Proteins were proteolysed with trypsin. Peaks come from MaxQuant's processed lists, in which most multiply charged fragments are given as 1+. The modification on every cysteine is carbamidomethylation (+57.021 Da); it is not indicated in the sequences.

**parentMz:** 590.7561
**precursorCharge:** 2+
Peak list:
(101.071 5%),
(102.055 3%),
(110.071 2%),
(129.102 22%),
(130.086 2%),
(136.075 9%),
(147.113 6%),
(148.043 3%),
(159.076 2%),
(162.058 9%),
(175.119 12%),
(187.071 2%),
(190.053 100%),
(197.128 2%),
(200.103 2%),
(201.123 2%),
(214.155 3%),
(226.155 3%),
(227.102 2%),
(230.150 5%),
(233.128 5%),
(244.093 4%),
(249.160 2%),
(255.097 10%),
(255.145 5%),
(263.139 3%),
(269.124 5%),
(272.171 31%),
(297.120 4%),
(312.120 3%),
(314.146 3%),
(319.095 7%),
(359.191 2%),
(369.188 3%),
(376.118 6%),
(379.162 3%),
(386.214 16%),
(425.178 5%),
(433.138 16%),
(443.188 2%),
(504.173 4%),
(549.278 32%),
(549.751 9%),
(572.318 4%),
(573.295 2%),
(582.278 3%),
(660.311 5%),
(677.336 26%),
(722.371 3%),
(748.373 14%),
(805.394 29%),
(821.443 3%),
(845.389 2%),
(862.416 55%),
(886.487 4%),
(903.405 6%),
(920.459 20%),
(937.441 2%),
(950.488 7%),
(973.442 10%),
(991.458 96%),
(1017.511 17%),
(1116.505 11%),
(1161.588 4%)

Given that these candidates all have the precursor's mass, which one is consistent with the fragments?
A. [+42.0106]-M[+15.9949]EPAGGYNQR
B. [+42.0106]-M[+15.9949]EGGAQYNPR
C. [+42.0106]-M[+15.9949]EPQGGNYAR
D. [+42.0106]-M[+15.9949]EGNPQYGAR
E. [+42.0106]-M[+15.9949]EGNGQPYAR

The peptide is [+42.0106]-M[+15.9949]EGGAQYNPR (B). Matched ions (b and y): 5 for A, 14 for B, 5 for C, 7 for D and 7 for E.

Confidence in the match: 99%
Annotated peaks: imm Q 101.07, imm E 102.06, imm Y 136.08, internal-EG-CO 159.08, a1 162.06, y1 175.12, internal-EG 187.07, b1 190.05, internal-AQ 200.10, internal-EGG 244.09, b2-CH4SO 255.10, y2-NH3 255.15, y2 272.17, b3-CH4SO 312.12, internal-GGAQ 314.15, b2 319.10, y3-NH3 369.19, b3 376.12, y3 386.21, b4 433.14, b5 504.17, y4 549.28, y5-NH3 660.31, y5 677.34, y6 748.37, y7 805.39, y8-NH3 845.39, y8 862.42, y9-H2O 973.44, y9 991.46